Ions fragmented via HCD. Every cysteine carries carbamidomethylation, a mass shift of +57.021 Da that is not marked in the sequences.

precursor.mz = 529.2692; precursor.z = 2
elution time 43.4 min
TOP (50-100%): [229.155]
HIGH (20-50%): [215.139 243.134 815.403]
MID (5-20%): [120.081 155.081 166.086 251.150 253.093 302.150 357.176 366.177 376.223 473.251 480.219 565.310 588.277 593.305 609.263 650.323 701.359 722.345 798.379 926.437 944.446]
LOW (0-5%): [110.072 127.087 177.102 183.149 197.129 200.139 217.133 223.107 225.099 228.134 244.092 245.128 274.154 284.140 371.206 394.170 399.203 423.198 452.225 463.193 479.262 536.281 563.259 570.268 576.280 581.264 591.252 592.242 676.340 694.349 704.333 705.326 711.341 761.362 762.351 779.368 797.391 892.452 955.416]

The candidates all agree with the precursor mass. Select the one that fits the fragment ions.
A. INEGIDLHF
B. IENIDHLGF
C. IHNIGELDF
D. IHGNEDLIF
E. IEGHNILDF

Candidate B. A count of matched b and y ions gives 6 for A, 11 for B, 4 for C, 5 for D and 5 for E.

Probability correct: 99%
Fragment matches: 166.09 [y1], 223.11 [y2], 473.25 [y4], 588.28 [y5], 701.36 [y6], 815.40 [y7], 944.45 [y8], 243.13 [b2], 357.18 [b3], 722.35 [b6], 892.45 [b8], 570.27 [y5-H2O], 797.39 [y7-H2O], 798.38 [y7-NH3], 399.20 [y7-H2O^2], 926.44 [y8-H2O], 704.33 [b6-H2O], 705.33 [b6-NH3], 215.14 [a2], 694.35 [a6], 200.14 [int(NI-CO)], 225.10 [int(DH-CO)], 228.13 [int(NI)], 244.09 [int(EN)], 251.15 [int(HL)], 253.09 [int(DH)], 366.18 [int(IDH)], 423.20 [int(DHLG)], 479.26 [int(IDHL)], 480.22 [int(NIDH)], 110.07 [imm H], 120.08 [imm F]